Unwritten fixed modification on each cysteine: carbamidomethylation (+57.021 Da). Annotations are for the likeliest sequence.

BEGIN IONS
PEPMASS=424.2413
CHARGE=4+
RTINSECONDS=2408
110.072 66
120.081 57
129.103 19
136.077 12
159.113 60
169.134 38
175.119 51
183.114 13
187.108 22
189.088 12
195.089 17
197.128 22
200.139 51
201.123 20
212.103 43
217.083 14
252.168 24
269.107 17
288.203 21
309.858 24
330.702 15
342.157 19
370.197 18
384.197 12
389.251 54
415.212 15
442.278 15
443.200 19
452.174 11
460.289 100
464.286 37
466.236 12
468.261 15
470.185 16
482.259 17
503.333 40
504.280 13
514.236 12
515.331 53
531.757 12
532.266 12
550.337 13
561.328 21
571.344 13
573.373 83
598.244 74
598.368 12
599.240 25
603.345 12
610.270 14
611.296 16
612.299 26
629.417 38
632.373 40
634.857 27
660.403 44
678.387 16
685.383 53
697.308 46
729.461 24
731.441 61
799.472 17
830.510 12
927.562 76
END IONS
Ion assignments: 503.33 [y(4)], 252.17 [y(4)++], 632.37 [y(5) +E], 731.44 [y(6) +V], 830.51 [y(7) +V], 927.56 [y(8) +P], 464.29 [y(8)++], 309.86 [y(8)+++], 561.33 [y(10)++ +GH], 634.86 [y(11)++ +F], 685.38 [y(12)++ +T], 212.10 [b(2) +PN], 384.20 [b(7)++], 482.26 [b(9)++ +PV], 129.10 [y(1)-H2O], 200.14 [y(3)-NH3++], 342.16 [internal-FGH], 443.20 [internal-TFGH], 110.07 [imm H], 120.08 [imm F]
Top hit: PNITFGHPVVESLRK
P(correct): 99%
Chemical formula: C77H124N22O21; Theoretical neutral mass: 1692.9311 Da; Matched intensity: 38%; Order not fixed by the main ion series: P1-N2, G6-H7, S12-K15

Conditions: Biological source: Homo sapiens. Ions fragmented via HCD.